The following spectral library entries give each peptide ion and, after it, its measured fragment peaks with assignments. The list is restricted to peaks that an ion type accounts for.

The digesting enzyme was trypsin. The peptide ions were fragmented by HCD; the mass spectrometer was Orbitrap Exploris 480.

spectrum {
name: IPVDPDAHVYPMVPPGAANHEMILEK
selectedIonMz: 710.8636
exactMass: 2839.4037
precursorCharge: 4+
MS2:
110.072: 10 "H immonium"
129.103: 8 "y1-H2O"
136.077: 6 "Y immonium"
147.114: 7 "y1"
169.134: 11 "internal PV-CO"
183.150: 6 "a2"
197.129: 7 "internal PV"
211.146: 6 "b2"
229.101: 12 "internal PM"
276.157: 5 "y2"
312.156: 8 "internal PVD"
328.170: 8 "internal PMV"
389.242: 4 "y3"
423.214: 23 "b8²⁺"
425.238: 4 "b4"
469.576: 4 "y13³⁺"
472.748: 13 "b9²⁺"
491.236: 7 "internal VYPM"
554.280: 6 "b10²⁺"
578.631: 5 "y16³⁺"
595.272: 4 "internal PVDPDA"
655.333: 9 "y12²⁺"
668.318: 4 "b12²⁺"
695.358: 6 "y13-NH3²⁺"
703.862: 100 "y13²⁺"
708.361: 5 "b7"
753.398: 5 "y14²⁺"
806.073: 5 "y22³⁺"
844.417: 4 "y23³⁺"
845.420: 8 "b8"
867.447: 11 "y16²⁺"
944.481: 5 "b9"
948.980: 4 "y17²⁺"
1107.544: 4 "b10"
1309.662: 12 "y12"
1406.723: 24 "y13"
}
Match confidence: 99%

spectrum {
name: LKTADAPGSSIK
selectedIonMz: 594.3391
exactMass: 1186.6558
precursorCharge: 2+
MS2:
129.103: 100 "y1-H2O"
147.114: 8 "y1"
242.188: 17 "b2"
343.237: 4 "b3"
528.790: 7 "y11-H2O²⁺"
537.794: 11 "y11²⁺"
585.328: 18 "precursor-H2O²⁺"
588.332: 20 "y6"
659.376: 15 "y7"
774.406: 10 "y8"
845.444: 13 "y9"
928.479: 13 "b10"
946.492: 62 "y10"
}
Match confidence: 99%